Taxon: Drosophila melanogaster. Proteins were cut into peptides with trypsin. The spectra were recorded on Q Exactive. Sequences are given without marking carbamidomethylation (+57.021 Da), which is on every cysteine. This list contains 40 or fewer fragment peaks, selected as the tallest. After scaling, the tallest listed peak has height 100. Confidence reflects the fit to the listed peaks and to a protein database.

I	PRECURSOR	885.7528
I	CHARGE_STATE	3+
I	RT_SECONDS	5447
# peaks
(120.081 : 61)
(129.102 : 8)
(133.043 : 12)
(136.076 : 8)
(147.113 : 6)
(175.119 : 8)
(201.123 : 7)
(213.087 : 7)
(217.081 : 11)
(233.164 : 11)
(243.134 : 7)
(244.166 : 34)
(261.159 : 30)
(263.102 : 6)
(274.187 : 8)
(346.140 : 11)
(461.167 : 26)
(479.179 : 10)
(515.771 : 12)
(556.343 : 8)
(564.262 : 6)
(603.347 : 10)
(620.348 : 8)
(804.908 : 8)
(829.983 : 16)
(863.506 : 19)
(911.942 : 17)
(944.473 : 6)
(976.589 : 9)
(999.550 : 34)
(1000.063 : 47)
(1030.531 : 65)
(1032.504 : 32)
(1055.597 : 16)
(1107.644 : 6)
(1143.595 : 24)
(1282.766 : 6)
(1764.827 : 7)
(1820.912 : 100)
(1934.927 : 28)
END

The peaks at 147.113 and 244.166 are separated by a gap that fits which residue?
The gap comes to 97.053. The residue that fits is proline (P), residue mass 97.053.

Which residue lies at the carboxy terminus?
Lysine [K].

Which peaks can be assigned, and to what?
147.113 (y1 +K), 244.166 (y2 +P), 556.343 (y5 +AQL), 863.506 (y8 +GHI), 976.589 (y9 +L), 1107.644 (y10 +M), 804.908 (y14(2+)), 1820.912 (y16 +PD), 1934.927 (y17 +N), 1032.504 (y18(2+) +E), 217.081 (b2 +ES), 479.179 (b4 +FD), 129.102 (y1-H2O), 346.140 (b3-H2O), 461.167 (b4-H2O), 213.087 (int PD), 243.134 (int IE), 263.102 (int FD), 120.081 (F immonium)

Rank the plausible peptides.
ESFDIENPDWEDAMLGHIAQLPK - near certain, 99%